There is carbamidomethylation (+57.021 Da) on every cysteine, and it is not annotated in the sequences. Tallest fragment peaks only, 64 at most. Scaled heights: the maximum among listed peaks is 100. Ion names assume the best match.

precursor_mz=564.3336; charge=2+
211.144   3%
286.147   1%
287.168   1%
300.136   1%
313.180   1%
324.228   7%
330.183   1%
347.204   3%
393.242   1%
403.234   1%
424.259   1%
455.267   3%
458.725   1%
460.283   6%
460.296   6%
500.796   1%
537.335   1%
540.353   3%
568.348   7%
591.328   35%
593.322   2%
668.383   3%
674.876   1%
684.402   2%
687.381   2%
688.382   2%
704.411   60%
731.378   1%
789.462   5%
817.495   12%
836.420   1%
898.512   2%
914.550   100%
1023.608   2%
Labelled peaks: internal PI = 211.144, internal PII = 324.228, y3 = 347.204, b4 = 424.259, internal PIIM = 455.267, y4 = 460.283, b5 = 537.335, y5 = 591.328, b6 = 668.383, y6-NH3 = 687.381, y6 = 704.411, y7 = 817.495, y8 = 914.550
Rank 1: NVPIIMLTAR (prob. 0.99)
Calculated monoisotopic mass: 1126.6533 Da
Matched intensity: 85%
Backbone bonds with an ion: 6 of 9
Species: Caulobacter vibrioides
Precursor neutral mass: 1126.653 Da

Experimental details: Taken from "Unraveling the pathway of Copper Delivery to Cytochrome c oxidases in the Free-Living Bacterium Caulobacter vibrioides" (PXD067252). The sample material stems from Caulobacter vibrioides NA1000. Sample details: strain: NA1000; material: whole cells. Enzyme used for proteolysis: trypsin. The spectra were recorded on timsTOF Pro.